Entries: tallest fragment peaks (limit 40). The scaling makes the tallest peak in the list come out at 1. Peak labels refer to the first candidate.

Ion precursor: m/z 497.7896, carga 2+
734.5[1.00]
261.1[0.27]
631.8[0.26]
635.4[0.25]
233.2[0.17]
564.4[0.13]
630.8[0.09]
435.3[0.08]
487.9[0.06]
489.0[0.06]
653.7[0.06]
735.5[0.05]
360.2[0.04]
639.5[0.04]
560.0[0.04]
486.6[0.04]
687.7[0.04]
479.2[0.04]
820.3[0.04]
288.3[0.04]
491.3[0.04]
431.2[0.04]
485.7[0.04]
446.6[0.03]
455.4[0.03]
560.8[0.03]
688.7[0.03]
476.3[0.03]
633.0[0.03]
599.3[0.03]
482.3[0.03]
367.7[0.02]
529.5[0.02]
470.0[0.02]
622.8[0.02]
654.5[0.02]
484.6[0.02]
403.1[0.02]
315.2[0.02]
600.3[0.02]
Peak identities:
  288.3 y_2
  435.3 y_3
  564.4 y_4
  635.4 y_5
  734.5 y_6
  367.7 y_6^2
  261.1 b_2
  360.2 b_3
  233.2 a_2
  735.5 y_6+i
Best match: FIVAEFIR
Confidence: firm
Intensity explained: 61%
Cleavages seen: 5 of 7
Measured neutral mass: 993.565 Da
Stretches of unproven order: F1-I2, I7-R8

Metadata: Digestion of the proteins employed trypsin. Fragments were measured at unit resolution, so match them within 0.5 m/z.